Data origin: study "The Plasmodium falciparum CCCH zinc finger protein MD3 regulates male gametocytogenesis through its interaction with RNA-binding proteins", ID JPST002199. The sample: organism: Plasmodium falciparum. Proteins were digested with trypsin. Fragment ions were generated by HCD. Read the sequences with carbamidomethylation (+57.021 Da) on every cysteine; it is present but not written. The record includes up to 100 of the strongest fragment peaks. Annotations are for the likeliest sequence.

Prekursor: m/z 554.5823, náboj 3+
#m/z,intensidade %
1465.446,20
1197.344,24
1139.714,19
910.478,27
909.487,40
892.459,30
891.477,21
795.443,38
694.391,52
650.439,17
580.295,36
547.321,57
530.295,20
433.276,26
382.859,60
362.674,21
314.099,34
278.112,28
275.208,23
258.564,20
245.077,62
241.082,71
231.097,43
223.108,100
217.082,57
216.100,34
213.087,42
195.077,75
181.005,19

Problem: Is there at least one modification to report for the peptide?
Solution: No, none.

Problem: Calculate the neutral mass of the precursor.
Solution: 1660.725 Da, found by subtracting 1.00728 from the m/z and multiplying the difference by 3.

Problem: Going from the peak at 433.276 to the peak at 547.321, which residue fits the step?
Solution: gap=114.045; residue=asparagine (N); residue mass=114.043

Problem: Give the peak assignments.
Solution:
mz,ion
241.082,b2-H2O
245.077,internal ED
547.321,y5
217.082,internal ES
694.391,y6
231.097,a2
909.487,y8
795.443,y7
580.295,y10^2
216.100,internal NT
892.459,y8-NH3
433.276,y4
275.208,y2
891.477,y8-H2O
530.295,y5-NH3

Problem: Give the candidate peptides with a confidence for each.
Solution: EEDESYNTFNGTKK
Estimated probability: 99%

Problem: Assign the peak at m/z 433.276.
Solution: At m/z 433.276: y4, corresponding to the last 4 residues (GTKK), charge 1+.

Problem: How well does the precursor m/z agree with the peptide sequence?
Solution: The theoretical m/z is 554.5812, which gives an error of +2.1 ppm.